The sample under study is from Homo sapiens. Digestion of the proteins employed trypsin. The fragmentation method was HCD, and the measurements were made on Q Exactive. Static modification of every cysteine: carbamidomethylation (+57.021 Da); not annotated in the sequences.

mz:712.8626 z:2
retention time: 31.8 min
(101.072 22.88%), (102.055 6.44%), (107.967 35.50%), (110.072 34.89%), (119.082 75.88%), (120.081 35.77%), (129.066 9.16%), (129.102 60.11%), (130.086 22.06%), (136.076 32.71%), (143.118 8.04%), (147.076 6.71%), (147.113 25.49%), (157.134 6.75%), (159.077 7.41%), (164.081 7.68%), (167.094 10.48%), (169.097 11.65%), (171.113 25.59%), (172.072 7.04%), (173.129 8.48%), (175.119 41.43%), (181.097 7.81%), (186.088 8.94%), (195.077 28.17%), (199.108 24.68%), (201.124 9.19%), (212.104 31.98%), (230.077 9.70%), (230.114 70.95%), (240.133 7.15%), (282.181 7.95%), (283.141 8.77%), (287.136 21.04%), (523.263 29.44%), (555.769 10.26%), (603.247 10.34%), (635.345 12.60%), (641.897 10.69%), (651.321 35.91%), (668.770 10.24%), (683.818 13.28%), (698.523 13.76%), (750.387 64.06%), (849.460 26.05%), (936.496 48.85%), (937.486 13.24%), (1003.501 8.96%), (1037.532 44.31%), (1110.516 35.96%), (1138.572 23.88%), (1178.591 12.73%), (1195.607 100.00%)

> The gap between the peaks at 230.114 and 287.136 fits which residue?
The residue mass of glycine (G) is 57.021, which matches the gap of 57.022.

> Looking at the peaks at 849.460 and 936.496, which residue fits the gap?
Here the gap is 87.036, a match for serine (S) with its residue mass of 87.032.

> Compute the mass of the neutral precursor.
A neutral mass of 1423.711 Da follows from (m/z − 1.00728) × 2.

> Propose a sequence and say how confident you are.
#1 TQGTTSVVQSFNR | 99%

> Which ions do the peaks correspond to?
Imm-Q 101.072, Imm-F 120.081, int(GT) 159.077, y1 175.119, int(QG) 186.088, b2-18 212.104, b2 230.114, b3 287.136, y4 523.263, y5 651.321, y6 750.387, y7 849.460, y8 936.496, y9 1037.532, y11-17 1178.591, y11 1195.607

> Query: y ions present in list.
y1, y4, y5, y6, y7, y8, y9 and y11.

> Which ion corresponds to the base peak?
Ion: y11. m/z: 1195.607. Corresponds to the last 11 residues (GTTSVVQSFNR), charge 1+.

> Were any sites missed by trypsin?
There are none.

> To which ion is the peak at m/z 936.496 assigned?
m/z 936.496 = y8; the last 8 residues (SVVQSFNR), charge 1+.